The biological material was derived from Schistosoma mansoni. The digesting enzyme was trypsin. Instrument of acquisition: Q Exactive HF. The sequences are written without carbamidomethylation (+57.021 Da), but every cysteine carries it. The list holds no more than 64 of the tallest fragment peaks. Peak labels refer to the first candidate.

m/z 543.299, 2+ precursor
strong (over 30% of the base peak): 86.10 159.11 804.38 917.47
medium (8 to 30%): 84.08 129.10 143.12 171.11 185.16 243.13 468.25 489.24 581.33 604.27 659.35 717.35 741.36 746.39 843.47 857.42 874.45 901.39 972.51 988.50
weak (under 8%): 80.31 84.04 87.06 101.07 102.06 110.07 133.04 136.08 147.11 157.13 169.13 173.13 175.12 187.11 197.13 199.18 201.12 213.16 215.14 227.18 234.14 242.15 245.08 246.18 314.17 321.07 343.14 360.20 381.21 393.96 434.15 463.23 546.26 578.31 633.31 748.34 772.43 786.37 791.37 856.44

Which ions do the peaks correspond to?
- 175.12: y1+ +R
- 546.26: y4+ +QEN
- 659.35: y5+ +L
- 772.43: y6+ +L
- 843.47: y7+ +A
- 972.51: y8+ +E
- 243.13: b2+ +IE
- 314.17: b3+ +A
- 215.14: a2+
- 84.04: Imm-E-H2O
- 86.10: Imm-L/I
- 87.06: Imm-N
- 101.07: Imm-Q
- 102.06: Imm-E

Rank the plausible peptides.
1) IEALLQENR | 0.99
Looks chimeric with: VALSLDEQGR (2+, m/z 544.29): b2+ 171.11, y3+ 360.20, y4+ 489.24, y5+ 604.27, y6+ 717.35, y7+ 804.38, b8+ 856.44, y8+ 917.47, y9+ 988.50